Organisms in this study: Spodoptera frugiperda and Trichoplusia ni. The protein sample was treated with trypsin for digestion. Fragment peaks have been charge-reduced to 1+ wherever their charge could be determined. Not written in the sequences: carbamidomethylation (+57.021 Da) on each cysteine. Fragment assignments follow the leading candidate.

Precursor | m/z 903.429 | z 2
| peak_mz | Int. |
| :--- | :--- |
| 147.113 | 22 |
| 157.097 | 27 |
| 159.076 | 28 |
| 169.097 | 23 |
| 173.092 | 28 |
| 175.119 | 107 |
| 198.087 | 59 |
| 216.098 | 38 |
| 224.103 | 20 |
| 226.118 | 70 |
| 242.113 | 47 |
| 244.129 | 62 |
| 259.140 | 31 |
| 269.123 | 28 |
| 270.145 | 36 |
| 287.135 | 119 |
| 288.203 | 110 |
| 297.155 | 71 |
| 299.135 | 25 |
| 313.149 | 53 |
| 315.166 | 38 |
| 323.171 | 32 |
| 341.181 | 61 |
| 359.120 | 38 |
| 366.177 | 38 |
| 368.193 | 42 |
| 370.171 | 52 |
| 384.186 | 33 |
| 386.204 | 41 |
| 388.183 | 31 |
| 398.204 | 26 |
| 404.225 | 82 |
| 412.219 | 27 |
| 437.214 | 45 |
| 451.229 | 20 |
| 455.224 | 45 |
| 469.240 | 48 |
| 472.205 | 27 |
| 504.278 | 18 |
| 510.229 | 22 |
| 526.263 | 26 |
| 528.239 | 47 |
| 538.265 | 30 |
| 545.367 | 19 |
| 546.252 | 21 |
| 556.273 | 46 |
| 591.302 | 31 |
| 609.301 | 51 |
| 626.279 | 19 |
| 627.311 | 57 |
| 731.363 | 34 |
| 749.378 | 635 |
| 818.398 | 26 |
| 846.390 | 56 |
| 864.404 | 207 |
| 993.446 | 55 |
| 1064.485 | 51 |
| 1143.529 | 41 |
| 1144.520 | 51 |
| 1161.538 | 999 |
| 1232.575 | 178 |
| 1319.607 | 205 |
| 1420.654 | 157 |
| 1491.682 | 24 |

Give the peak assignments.
y1 = 175.119, y2 = 288.203, y4 = 504.278, y7 = 749.378, y8 = 864.404, y9 = 993.446, y10 = 1064.485, y11 = 1161.538, y12 = 1232.575, y13 = 1319.607, y14 = 1420.654, y15 = 1491.682, b2 = 157.097, b3 = 244.129, b4 = 315.166, b5 = 386.204, y7-H2O = 731.363, y8-H2O = 846.390, y11-H2O = 1143.529, y11-NH3 = 1144.520, b3-H2O = 226.118, b4-H2O = 297.155, b5-H2O = 368.193, b6-H2O = 469.240, b7-H2O = 556.273, b8-H2O = 627.311, SA internal = 159.076, AP internal = 169.097, AT internal = 173.092, GSA-H2O internal = 198.087, GSA internal = 216.098, GSAA internal = 287.135

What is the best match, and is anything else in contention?
VGSAATSAPAEN[+0.9840]GTSSELR
Confidence: 99%

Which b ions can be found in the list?
b2, b3, b4 and b5.

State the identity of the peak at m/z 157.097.
m/z 157.097 corresponds to b2, i.e. the first 2 residues (VG), charge 1+.

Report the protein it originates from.
SFRICE_010831 (SFRICE_010831, A0A2H1V8U8, Spodoptera frugiperda), residues 10 to 28 (not unique: other genes encoding it, 1).